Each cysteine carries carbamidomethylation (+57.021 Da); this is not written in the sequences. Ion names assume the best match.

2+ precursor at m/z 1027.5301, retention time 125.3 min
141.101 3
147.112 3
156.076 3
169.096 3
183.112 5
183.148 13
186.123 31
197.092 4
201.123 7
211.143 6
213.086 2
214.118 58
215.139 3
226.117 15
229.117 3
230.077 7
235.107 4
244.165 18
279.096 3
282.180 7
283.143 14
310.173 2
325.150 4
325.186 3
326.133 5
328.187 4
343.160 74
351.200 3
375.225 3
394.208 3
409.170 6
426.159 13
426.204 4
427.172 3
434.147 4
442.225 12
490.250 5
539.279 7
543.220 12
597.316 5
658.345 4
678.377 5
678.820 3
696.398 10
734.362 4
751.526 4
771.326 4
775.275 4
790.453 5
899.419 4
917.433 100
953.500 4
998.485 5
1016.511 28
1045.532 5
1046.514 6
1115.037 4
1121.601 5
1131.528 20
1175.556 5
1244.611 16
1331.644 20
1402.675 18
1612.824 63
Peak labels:
147.112,y1 +K
375.225,y3 +VE
490.250,y4 +D
917.433,y8
1016.511,y9 +V
1131.528,y10 +D
1244.611,y11 +I
1331.644,y12 +S
1402.675,y13 +A
1612.824,y15 +PI
214.118,b2 +NV
343.160,b3 +E
442.225,b4 +V
539.279,b5 +P
899.419,y8-18
998.485,y9-18
197.092,b2-17
325.150,b3-18
326.133,b3-17
186.123,a2
183.112,internal-SI-18
183.148,internal-PI-28
201.123,internal-SI
211.143,internal-PI
229.117,internal-VE
282.180,internal-PIA
310.173,internal-VEV-18
328.187,internal-VEV
543.220,internal-PSGWD
Call: NVEVPIASIDVPSGWDVEK
Probability: 99%
Modifications: none
Molecular formula: C92H144N22O31
Calculated mass: 2053.0368 Da
Precursor mass error: +4.3 ppm
Share of listed intensity explained: 73%
Cleavages seen: 13 of 18
Protein: NAD(P)H-hydrate epimerase (MEDL_46147, A0A8S3TXE1)
Residues: 185-203
Species: Mytilus edulis

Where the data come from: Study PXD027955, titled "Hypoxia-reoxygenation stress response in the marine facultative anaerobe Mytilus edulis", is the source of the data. The analysed material came from Mytilus edulis. Sample details: material: digestive gland mitochondria; extract: phosphoprotein enrichment; treatment: normoxic control. Digestion of the proteins employed trypsin. Source instrument: Q Exactive.